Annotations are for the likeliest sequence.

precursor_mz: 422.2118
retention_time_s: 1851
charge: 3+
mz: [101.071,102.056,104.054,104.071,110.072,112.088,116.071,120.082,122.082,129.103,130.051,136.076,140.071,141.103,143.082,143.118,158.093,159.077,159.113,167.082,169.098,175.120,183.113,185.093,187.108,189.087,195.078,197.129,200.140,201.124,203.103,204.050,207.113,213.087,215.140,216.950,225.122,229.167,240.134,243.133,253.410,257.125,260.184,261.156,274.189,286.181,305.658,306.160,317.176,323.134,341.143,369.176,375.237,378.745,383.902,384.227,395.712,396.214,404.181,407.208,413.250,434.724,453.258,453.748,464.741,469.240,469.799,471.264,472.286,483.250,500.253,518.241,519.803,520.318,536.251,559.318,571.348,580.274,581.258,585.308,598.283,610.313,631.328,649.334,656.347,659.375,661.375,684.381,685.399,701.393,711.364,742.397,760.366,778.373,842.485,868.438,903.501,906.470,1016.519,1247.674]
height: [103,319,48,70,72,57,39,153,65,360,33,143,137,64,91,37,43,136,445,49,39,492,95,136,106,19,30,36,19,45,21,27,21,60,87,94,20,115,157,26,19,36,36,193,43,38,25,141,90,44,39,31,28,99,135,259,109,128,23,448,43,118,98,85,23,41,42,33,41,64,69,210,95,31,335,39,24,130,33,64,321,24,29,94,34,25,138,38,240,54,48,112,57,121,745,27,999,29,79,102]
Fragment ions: 101.071 (immonium Q), 102.056 (a1), 104.054 (immonium M), 112.088 (immonium R-NH3), 158.093 (y1-NH3), 175.120 (y1), 203.103 (a2), 213.087 (b2-H2O), 306.160 (y2), 341.143 (b3-H2O), 407.208 (y3), 469.240 (b4-H2O), 518.241 (y4-H2O), 536.251 (y4), 598.283 (b5-H2O), 631.328 (y5-H2O), 649.334 (y5), 711.364 (b6-H2O), 760.366 (y6-H2O), 778.373 (y6), 906.470 (y7), 1016.519 (y8-H2O)
Hits:
1) ETQKELETMR, confident
PTMs: none
Elemental formula: C51H89N15O20S
Calculated mass: 1263.6129 Da
Explained intensity: 28%
Bonds covered: 7 of 9
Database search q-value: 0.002
Organism: Homo sapiens
Order not fixed by the main ion series: E1-Q3

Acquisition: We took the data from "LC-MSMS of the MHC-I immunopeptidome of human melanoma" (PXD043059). Species of origin: Homo sapiens. Conditions of this sample: extract: MHC class I immunoprecipitated peptides. The spectra come from peptides that were not subjected to protease digestion. Measurements were performed with orbitrap as the instrument.